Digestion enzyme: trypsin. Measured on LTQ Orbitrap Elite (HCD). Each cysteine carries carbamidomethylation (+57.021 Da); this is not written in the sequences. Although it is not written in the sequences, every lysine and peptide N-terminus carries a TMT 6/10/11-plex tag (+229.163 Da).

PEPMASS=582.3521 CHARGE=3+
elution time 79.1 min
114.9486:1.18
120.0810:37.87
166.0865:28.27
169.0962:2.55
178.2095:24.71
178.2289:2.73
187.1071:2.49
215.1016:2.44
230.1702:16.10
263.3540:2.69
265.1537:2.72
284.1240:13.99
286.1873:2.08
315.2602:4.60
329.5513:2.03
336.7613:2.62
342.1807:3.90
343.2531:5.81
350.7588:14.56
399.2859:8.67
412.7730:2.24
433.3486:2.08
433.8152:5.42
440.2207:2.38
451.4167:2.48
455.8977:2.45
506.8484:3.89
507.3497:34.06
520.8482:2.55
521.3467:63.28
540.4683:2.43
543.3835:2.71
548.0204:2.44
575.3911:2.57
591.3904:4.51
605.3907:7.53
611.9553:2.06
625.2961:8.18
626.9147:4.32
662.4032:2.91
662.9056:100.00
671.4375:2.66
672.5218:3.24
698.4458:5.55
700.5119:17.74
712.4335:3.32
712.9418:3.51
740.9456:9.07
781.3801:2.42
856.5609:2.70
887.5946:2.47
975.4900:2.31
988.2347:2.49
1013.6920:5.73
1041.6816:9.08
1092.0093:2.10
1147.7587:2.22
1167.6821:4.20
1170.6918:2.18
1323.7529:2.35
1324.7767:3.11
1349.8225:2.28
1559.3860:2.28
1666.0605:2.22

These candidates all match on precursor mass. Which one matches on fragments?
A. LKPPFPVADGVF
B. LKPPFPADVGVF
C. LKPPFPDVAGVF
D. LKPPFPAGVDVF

Candidate B.

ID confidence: confident
Labelled peaks:
120.0810  Imm-F
166.0865  y1
169.0962  int. PA
187.1071  int. DV-CO
215.1016  int. DV
230.1702  intact tag
265.1537  y2
284.1240  int. PAD
315.2602  a1
342.1807  int. PPF
343.2531  b1
350.7588  b2^2+
399.2859  b3^2+
521.3467  b5^2+
605.3907  b7^2+
625.2961  int. PPFPAD
662.9056  b8^2+
672.5218  a2
700.5119  b2
712.4335  b9^2+
712.9418  b9^2+ iso1
740.9456  b10^2+
1013.6920  a5
1041.6816  b5